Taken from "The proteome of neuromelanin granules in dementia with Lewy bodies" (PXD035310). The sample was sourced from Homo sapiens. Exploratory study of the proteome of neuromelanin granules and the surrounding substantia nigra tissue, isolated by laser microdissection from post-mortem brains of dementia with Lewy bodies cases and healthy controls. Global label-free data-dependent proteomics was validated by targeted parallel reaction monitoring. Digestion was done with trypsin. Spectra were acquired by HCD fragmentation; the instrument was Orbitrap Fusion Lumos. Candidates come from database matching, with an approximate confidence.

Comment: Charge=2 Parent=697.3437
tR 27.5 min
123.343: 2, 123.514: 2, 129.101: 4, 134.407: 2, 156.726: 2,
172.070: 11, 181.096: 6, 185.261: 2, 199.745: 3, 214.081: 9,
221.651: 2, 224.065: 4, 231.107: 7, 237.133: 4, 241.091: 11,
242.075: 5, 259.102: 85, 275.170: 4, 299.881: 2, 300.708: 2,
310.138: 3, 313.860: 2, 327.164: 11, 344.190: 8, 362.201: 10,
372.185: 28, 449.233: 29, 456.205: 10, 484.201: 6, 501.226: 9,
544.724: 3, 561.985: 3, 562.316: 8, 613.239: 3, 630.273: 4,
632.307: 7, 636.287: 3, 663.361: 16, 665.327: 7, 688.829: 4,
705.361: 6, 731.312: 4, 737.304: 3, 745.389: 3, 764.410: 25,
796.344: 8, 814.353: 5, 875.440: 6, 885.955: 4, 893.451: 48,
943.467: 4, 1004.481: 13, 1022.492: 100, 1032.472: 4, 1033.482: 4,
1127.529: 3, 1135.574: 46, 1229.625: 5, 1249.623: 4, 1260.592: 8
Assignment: (cam)-SNIEETTISSQK (65%) / anything else (35%)
Marked peaks: 129.101 y1-H2O; 231.107 a2; 241.091 b2-H2O; 242.075 b2-NH3; 259.102 b2; 275.170 y2; 344.190 a3; 362.201 y3; 372.185 b3; 449.233 y4; 484.201 b4-NH3; 501.226 b4; 562.316 y5; 613.239 b5-NH3; 630.273 b5; 663.361 y6; 688.829 parent-NH3 2+; 731.312 b6; 764.410 y7; 814.353 b7-H2O; 875.440 y8-H2O; 893.451 y8; 1004.481 y9-H2O; 1022.492 y9; 1032.472 b9; 1033.482 b9 13C; 1135.574 y10; 1249.623 y11